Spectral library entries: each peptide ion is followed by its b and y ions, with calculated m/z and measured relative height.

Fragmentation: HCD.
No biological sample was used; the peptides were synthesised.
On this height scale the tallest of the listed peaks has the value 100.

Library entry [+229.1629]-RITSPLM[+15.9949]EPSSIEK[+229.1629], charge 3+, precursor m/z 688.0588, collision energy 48
[193.639]=15 "b1^2"
[300.705]=11 "b3^2"
[344.221]=7 "b4^2"
[376.276]=100 "y1"
[386.271]=32 "b1"
[392.748]=27 "b5^2"
[449.290]=43 "b6^2"
[499.355]=7 "b2"
[505.318]=77 "y2"
[522.807]=5 "b7^2"
[600.403]=5 "b3"
[618.402]=23 "y3"
[687.435]=11 "b4"
[705.434]=24 "y4"
[784.488]=9 "b5"
[792.466]=25 "y5"
[889.519]=14 "y6"
[897.572]=18 "b6"

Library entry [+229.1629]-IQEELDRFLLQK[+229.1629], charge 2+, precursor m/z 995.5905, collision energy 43
[343.254]=100 "b1"
[376.276]=91 "y1"
[471.313]=60 "b2"
[504.334]=57 "y2"
[517.340]=37 "y6^2"
[557.309]=12 "b7^2"
[600.355]=57 "b3"
[617.418]=47 "y3"
[631.395]=5 "y8^2"
[687.385]=8 "b9^2"
[695.916]=9 "y9^2"
[729.398]=60 "b4"
[730.502]=15 "y4"
[842.482]=22 "b5"
[877.571]=37 "y5"
[957.509]=54 "b6"
[1033.672]=41 "y6"
[1113.610]=6 "b7"
[1148.699]=5 "y7"
[1261.783]=5 "y8"

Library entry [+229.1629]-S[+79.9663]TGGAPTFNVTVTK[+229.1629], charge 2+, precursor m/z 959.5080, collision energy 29
[376.276]=69 "y1"
[397.169]=49 "b1"
[477.323]=98 "y2"
[498.216]=6 "b2"
[555.238]=12 "b3"
[576.392]=35 "y3"
[612.259]=26 "b4"
[618.363]=9 "y9^2"
[677.440]=65 "y4"
[682.393]=1 "y11^2"
[683.296]=100 "b5"
[776.508]=20 "y5"
[890.551]=30 "y6"
[1028.465]=3 "b8"
[1037.619]=15 "y7"
[1138.667]=4 "y8"
[1142.508]=7 "b9"
[1235.720]=88 "y9"
[1241.577]=7 "b10"
[1306.757]=10 "y10"
[1363.778]=9 "y11"
[1420.800]=12 "y12"
[1441.693]=2 "b12"
[1521.847]=15 "y13"

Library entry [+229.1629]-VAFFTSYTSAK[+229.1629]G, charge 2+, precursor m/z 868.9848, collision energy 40
[329.239]=100 "b1"
[400.276]=97 "b2"
[433.297]=34 "y2"
[504.334]=20 "y3"
[547.344]=54 "b3"
[591.366]=24 "y4"
[692.414]=18 "y5"
[694.413]=22 "b4"
[795.460]=12 "b5"
[855.477]=9 "y6"
[882.492]=9 "b6"
[942.509]=9 "y7"
[1043.557]=7 "y8"
[1045.556]=4 "b7"
[1146.603]=4 "b8"
[1190.625]=4 "y9"
[1233.635]=2 "b9"
[1337.694]=2 "y10"
[1408.731]=4 "y11"

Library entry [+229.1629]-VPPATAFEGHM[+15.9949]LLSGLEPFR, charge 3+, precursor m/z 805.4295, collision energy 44
[175.119]=45 "y1"
[322.187]=5 "y2"
[329.239]=100 "b1"
[403.214]=14 "y7^2"
[419.240]=69 "y3"
[426.291]=10 "b2"
[548.283]=4 "y4"
[594.381]=20 "b4"
[618.832]=4 "b10^2"
[661.367]=6 "y5"
[695.429]=21 "b5"
[718.388]=18 "y6"
[766.466]=29 "b6"
[805.420]=31 "y7"
[860.430]=4 "y15^2"
[913.534]=7 "b7"
[918.504]=25 "y8"
[1031.588]=26 "y9"
[1042.577]=12 "b8"
[1099.599]=19 "b9"

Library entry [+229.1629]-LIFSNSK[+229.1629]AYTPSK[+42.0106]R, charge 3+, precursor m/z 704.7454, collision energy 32
[175.119]=71 "y1"
[343.254]=98 "b1"
[345.224]=8 "y2"
[456.338]=50 "b2"
[529.309]=52 "y4"
[603.407]=20 "b3"
[611.361]=18 "y8^2"
[624.889]=64 "b7^2"
[630.357]=29 "y5"
[654.877]=27 "y9^2"
[660.408]=62 "b8^2"
[711.899]=12 "y10^2"
[741.940]=80 "b9^2"
[755.415]=38 "y11^2"
[792.464]=100 "b10^2"
[804.482]=10 "b5"
[828.949]=69 "y12^2"
[864.457]=33 "y7"
[884.506]=24 "b12^2"
[885.491]=82 "y13^2"